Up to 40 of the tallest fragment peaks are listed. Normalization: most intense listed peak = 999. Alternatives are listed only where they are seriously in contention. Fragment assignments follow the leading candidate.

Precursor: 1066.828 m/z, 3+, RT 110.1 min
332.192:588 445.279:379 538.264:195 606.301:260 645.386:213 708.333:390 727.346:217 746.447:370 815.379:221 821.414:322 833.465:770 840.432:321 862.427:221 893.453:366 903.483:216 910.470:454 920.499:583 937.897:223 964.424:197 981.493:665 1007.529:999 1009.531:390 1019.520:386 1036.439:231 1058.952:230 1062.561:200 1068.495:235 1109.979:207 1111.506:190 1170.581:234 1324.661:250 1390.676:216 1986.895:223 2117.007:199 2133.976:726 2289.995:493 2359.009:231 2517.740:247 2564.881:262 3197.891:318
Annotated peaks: 332.192 y3 +GQK; 445.279 y4 +L; 645.386 y6 +SL; 746.447 y7 +T; 833.465 y8 +S; 920.499 y9 +S; 1007.529 y10 +S; 1170.581 y11 +Y; 937.897 y17^2; 1058.952 y19^2 +EL; 538.264 b5; 910.470 b9; 981.493 b10 +A; 1324.661 b13 +TEL; 903.483 y9-NH3; 708.333 b7-H2O; 821.414 b8-H2O
Interpretation: FAGYVTSIAATELEDDDDDYSSSTSLLGQK (prob. 90%)
Modifications: none | Calculated monoisotopic mass: 3197.4412 Da | Explained intensity: 52% | Bond coverage: 13 of 29 | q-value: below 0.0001 | Order not shown by the fragments: F1-V5, T6-A9, E12-L13, E14-D19, S25-L26, G28-K30

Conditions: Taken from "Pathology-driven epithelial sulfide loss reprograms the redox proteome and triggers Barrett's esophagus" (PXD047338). This sample is of Homo sapiens origin. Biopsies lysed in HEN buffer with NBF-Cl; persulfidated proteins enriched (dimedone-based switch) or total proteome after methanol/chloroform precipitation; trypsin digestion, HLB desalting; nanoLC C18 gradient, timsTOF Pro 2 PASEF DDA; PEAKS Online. Sample details: material: esophageal biopsy. Protein cleavage by trypsin. Acquired on timsTOF Pro 2.